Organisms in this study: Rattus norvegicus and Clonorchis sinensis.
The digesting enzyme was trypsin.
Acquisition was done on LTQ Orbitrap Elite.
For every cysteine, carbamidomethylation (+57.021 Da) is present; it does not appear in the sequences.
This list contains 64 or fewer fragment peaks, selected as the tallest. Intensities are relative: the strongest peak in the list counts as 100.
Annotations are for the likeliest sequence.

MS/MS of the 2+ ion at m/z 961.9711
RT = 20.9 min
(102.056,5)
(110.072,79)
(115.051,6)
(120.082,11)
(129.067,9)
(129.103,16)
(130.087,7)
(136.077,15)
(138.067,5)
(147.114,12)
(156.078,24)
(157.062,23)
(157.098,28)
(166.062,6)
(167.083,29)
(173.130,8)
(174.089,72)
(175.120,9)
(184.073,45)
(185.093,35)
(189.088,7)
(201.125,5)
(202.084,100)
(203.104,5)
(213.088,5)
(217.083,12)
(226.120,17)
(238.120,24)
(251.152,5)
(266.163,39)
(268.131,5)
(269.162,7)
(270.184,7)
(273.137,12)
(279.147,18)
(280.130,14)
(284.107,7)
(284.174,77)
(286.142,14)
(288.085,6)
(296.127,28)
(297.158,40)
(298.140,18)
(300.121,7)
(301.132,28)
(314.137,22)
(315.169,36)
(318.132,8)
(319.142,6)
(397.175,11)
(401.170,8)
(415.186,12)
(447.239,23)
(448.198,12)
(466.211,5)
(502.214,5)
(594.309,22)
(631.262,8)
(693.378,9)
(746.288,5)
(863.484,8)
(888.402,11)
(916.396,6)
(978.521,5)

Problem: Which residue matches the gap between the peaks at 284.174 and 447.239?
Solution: The two peaks differ by 163.065; this matches tyrosine (Y), residue mass 163.063.

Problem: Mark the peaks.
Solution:
* 202.08 = b2
* 110.07 = immonium H
* 284.17 = y2
* 174.09 = a2
* 184.07 = b2-H2O
* 297.16 = b3-H2O
* 266.16 = y2-H2O
* 315.17 = b3
* 185.09 = int(PS)
* 167.08 = int(PS-H2O)
* 296.13 = int(PSE-H2O)
* 157.10 = int(PS-CO)
* 301.13 = int(YH)
* 447.24 = y3
* 594.31 = y4
* 314.14 = int(PSE)
* 298.14 = b3-NH3
* 129.10 = y1-H2O
* 136.08 = immonium Y
* 286.14 = int(DGL)
* 448.20 = int(FYH)
* 147.11 = y1
* 415.19 = int(PSET)
* 217.08 = int(SE)
* 273.14 = int(YH-CO)
* 120.08 = immonium F
* 693.38 = y5
* 318.13 = int(SET)
* 863.48 = y7
* 401.17 = int(DDGL)
* 173.13 = int(SL-CO)
* 631.26 = int(PSETTD)
* 130.09 = y1-NH3
* 270.18 = int(GLV)
* 189.09 = int(SE-CO)
* 300.12 = int(SET-H2O)
* 288.09 = int(DDG)
* 102.06 = immonium E
* 203.10 = int(TT)
* 201.13 = int(SL)
* 978.52 = y8

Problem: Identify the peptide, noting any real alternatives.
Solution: NSLPSETTDDGLVFYHK
Confidence: 0.99

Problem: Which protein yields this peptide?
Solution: 14-3-3 class protein (CSKR_109756, A0A8T1LY20, Clonorchis sinensis), residues 115 to 131 (shared; other genes: 1).

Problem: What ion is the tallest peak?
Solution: The peak at m/z 202.084 comes from b2, that is, the first 2 residues (NS), charge 1+.